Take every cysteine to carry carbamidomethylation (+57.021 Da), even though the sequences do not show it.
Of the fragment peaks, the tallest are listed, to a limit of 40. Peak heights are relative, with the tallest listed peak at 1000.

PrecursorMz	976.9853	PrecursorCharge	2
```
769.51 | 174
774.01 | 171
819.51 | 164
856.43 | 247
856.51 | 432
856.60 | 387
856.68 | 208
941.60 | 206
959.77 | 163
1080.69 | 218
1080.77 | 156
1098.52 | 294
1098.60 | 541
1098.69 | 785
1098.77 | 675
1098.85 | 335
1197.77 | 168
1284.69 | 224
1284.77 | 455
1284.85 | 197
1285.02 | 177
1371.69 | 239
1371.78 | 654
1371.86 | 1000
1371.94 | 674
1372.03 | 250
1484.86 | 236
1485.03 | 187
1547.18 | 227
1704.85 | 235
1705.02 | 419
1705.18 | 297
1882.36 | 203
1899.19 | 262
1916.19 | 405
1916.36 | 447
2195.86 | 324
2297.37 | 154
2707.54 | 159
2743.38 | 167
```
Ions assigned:
- 769.51: y6
- 856.51: y7 +S
- 1098.69: y9 +IE
- 1197.77: y10 +V
- 1284.77: y11 +S
- 1371.86: y12 +S
- 1484.86: y13 +I
- 1705.02: y15 +GY
- 1080.69: y9-H2O
Proposed sequence: TFGYISSVIESLDQEHK
Match confidence: 0.90
Molecular formula: C87H133N21O30
Calculated monoisotopic mass: 1951.9527 Da
Share of listed intensity explained: 30%
Bonds covered: 8 of 16
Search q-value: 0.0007
Source protein: Amidase family protein (TS59_0837, A0AAE2EI44)
Measured neutral mass: 1951.956 Da

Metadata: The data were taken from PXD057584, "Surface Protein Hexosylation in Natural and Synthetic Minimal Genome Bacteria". Species listed for the study: Mycoplasmoides genitalium G37 and Mycoplasma mycoides subsp. capri str. GM12. Sample details: strain: JCVI-Syn3A; material: membrane-enriched cell fraction; genotype: synthetic minimal genome; medium: SP4 medium with 3 mg/mL maltose; time: stationary phase; extract: trypsin/Lys-C digest, C18 cleanup. Protease: trypsin. Instrument = LTQ Orbitrap Velos Pro. Low-resolution MS/MS; allow 0.5 m/z on fragment masses.